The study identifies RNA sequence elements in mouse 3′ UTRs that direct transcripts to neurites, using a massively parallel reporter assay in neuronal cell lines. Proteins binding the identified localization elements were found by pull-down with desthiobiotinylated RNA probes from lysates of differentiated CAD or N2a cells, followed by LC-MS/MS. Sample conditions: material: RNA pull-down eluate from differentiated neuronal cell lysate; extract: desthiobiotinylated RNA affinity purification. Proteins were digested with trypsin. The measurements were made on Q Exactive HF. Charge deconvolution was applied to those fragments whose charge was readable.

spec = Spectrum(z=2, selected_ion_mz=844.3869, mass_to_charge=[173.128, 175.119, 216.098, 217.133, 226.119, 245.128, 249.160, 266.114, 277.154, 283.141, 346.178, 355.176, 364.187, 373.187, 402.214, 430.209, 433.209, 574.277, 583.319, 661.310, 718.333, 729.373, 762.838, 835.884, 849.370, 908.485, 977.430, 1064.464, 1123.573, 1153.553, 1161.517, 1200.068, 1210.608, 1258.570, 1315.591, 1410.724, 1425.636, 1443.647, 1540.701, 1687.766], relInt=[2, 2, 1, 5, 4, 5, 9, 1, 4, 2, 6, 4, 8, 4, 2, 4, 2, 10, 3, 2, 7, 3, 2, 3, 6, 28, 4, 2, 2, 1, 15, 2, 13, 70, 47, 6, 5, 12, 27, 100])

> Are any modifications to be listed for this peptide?
No, there is none to report.

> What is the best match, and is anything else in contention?
- FPQGPPSQMGSPMGNR: 0.99

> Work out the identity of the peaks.
| m/z | ion |
|---|---|
| 175.119 | y1 |
| 216.098 | int SQ |
| 217.133 | a2 |
| 226.119 | int PQ |
| 245.128 | b2 |
| 283.141 | int PQG |
| 355.176 | b3-18 |
| 373.187 | b3 |
| 402.214 | a4 |
| 430.209 | b4 |
| 574.277 | y5 |
| 661.310 | y6 |
| 718.333 | y7 |
| 849.370 | y8 |
| 977.430 | y9 |
| 1064.464 | y10 |
| 1161.517 | y11 |
| 1258.570 | y12 |
| 1315.591 | y13 |
| 1425.636 | y14-18 |
| 1443.647 | y14 |
| 1540.701 | y15 |
| 1687.766 | precursor |

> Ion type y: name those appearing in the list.
y1, y5, y6, y7, y8, y9, y10, y11, y12, y13, y14 and y15.

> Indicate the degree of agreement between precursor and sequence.
The calculated value is m/z 844.3876, and the resulting error is -0.8 ppm.